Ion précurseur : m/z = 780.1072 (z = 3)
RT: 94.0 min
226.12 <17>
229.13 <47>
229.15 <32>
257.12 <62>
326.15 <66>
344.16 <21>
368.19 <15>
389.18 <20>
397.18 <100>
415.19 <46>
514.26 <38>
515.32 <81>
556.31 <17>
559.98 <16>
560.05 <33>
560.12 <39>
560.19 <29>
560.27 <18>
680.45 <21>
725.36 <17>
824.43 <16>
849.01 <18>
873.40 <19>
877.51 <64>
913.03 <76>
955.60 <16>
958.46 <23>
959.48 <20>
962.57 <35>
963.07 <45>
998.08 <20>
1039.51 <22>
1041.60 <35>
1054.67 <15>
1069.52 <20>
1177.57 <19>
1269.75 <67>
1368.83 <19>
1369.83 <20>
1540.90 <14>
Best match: [Carbamyl]-GGVSAVAGGVTAVGSAVVNKVPLTGK - 90%
Molecular formula: C101H176N30O33
Monoisotopic mass: 2337.3016 Da
Protein match: Transmembrane protein 263 (TMEM263, Q8WUH6)
Residues: 85-110
Organism: Homo sapiens
Measured neutral mass: 2337.300 Da
Order taken from the database: G1-V3, G9-V10, T11-A12, G14-A16, V18-V21, P22-K26
Identified fragments: 229.13 = a3; 257.12 = b3; 326.15 = b4-H2O; 344.16 = b4; 397.18 = b5-H2O; 415.19 = b5; 514.26 = b6; 515.32 = y5; 849.01 = y18²⁺; 877.51 = y19²⁺; 913.03 = y20²⁺; 955.60 = y9; 962.57 = y21²⁺; 963.07 = y21²⁺ M+1; 998.08 = y22²⁺; 1041.60 = y23²⁺; 1054.67 = y10; 1269.75 = y13; 1368.83 = y14; 1369.83 = y14 M+1; 1540.90 = y16

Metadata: The sample originates from Homo sapiens. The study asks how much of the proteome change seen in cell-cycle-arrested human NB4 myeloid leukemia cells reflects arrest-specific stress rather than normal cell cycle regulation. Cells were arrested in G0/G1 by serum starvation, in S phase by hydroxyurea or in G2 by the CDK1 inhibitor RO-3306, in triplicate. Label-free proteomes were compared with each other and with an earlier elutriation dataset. Recorded for this sample: strain: NB4; material: cells; medium: RPMI-1640; method: label-free nanoLC-MS/MS, Q Exactive, Top10 HCD. The peptides come from proteins digested with trypsin. Which fragmentation method? HCD.